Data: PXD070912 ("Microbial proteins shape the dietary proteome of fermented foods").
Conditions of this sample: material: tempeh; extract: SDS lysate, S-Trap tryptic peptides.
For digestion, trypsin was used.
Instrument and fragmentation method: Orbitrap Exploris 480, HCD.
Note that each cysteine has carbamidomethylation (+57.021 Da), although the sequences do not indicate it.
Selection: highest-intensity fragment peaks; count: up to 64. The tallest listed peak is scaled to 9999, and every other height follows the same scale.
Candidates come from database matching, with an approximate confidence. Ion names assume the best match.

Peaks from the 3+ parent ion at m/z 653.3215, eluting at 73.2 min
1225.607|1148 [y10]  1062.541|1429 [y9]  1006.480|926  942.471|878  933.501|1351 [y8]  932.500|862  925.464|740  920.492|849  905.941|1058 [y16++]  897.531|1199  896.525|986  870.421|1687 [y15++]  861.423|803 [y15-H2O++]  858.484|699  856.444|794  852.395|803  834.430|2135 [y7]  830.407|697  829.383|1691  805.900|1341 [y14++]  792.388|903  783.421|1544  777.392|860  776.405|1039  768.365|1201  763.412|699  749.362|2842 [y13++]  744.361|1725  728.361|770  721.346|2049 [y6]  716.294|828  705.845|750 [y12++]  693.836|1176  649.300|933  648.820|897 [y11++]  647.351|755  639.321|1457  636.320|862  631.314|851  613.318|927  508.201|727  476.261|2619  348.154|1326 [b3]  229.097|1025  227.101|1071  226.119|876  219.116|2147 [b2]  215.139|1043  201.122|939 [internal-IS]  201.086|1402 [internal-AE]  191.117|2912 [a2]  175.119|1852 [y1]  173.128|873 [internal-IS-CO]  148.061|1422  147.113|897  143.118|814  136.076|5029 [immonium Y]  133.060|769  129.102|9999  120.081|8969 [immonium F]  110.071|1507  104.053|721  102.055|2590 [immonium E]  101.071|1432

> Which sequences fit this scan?
1) FAEISNAYEVLSDSEKR 0.99

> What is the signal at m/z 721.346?
At m/z 721.346 the ion is y6, which denotes the last 6 residues (SDSEKR), charge 1+.